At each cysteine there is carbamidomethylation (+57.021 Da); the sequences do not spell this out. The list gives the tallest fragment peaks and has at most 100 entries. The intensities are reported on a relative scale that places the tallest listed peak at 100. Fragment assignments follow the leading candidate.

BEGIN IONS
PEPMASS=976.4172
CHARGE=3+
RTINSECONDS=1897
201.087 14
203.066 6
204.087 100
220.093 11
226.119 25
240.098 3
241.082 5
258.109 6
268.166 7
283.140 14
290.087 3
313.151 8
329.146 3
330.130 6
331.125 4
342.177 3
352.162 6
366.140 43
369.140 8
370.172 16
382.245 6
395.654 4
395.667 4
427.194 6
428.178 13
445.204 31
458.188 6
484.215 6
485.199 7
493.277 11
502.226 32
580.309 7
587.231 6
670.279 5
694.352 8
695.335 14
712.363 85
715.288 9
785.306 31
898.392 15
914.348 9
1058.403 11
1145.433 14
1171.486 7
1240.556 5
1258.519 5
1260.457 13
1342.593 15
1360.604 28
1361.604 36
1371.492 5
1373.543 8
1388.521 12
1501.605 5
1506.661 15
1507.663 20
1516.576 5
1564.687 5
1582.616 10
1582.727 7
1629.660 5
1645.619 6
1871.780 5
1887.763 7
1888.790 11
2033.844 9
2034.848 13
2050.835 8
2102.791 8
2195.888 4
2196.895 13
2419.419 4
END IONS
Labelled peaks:
  220.093 y2
  445.204 y4
  502.226 y5
  712.363 y7
  329.146 b4
  458.188 b5
  587.231 b6
  715.288 b7
  2102.791 b20
  203.066 y2-NH3
  331.125 y3-NH3
  427.194 y4-H2O
  428.178 y4-NH3
  484.215 y5-H2O
  485.199 y5-NH3
  694.352 y7-H2O
  695.335 y7-NH3
  268.166 internal-PLG
  283.140 internal-GPQ
  313.151 internal-PQS
  330.130 internal-AEE
  370.172 internal-GPQS
  493.277 internal-PLGPQ
  580.309 internal-PLGPQS
  670.279 internal-PRGDED
Putative IDs:
  GAAEEEQQDSGSEPRGDEDDIPLGPQSN (prob. 90%)
Mods: none
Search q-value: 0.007
Source protein: Probable ATP-dependent RNA helicase DDX41 (DDX41, Q9UJV9)
Protein positions: 57-84
Measured neutral mass: 2926.230 Da
Specificity: one end was not made by the enzyme
Order not shown by the fragments: G1-E4, Q8-D20, P22-L23, P25-Q26, S27-N28

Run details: Organism: Homo sapiens. Experimental condition: strain: U2OS; material: cells; genotype: stable HA-RelA expression; treatment: etoposide; dose: 50 µM; time: 120 min; medium: DMEM with 10% FBS; extract: anti-HA RelA immunoprecipitation, TiO2 phosphopeptide enrichment. The digestion used trypsin. Setup: Q Exactive HF, HCD.